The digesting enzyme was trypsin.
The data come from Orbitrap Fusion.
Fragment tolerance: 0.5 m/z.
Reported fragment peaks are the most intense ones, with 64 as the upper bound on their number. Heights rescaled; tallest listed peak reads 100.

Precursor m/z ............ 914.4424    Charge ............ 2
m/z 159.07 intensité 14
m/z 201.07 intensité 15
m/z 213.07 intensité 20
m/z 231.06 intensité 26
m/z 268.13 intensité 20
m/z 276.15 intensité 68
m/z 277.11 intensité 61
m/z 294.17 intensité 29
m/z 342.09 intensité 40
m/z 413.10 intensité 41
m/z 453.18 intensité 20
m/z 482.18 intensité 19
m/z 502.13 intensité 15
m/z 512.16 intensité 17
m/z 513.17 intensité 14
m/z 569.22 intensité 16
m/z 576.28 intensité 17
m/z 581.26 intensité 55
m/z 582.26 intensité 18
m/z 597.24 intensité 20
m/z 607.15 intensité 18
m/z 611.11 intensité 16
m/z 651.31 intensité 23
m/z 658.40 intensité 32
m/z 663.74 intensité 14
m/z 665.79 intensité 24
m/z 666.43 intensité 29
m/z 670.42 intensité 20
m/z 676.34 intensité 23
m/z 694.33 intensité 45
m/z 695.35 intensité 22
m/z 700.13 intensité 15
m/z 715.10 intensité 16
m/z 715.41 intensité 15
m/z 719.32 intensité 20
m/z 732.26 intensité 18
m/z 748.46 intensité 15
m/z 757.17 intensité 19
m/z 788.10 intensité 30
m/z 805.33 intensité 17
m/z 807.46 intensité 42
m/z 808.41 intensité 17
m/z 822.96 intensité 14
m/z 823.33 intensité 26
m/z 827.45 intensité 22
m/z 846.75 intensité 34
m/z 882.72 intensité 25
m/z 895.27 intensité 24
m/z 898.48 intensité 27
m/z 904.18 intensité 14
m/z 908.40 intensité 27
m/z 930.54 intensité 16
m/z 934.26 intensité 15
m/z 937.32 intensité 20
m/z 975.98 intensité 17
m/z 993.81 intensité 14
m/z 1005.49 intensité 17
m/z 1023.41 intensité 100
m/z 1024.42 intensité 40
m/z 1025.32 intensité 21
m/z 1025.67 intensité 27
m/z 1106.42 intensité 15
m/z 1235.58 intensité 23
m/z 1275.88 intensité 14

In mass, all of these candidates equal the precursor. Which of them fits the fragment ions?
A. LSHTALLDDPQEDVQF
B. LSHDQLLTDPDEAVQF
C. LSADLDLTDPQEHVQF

B (LSHDQLLTDPDEAVQF). b and y ions matched to peaks: 2 for A, 11 for B and 3 for C.

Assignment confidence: 0.99
What each peak is: 294.17 = y(2) +QF; 805.33 = y(7); 201.07 = b(2) +LS; 453.18 = b(4) +HD; 581.26 = b(5) +Q; 694.33 = b(6) +L; 807.46 = b(7) +L; 908.40 = b(8) +T; 1023.41 = b(9) +D; 1235.58 = b(11) +PD; 276.15 = y(2)-H2O; 576.28 = y(5)-NH3; 676.34 = b(6)-H2O; 1005.49 = b(9)-H2O; 666.43 = a(6); 582.26 = b(5) isotope; 695.35 = b(6) isotope; 808.41 = b(7) isotope; 1024.42 = b(9) isotope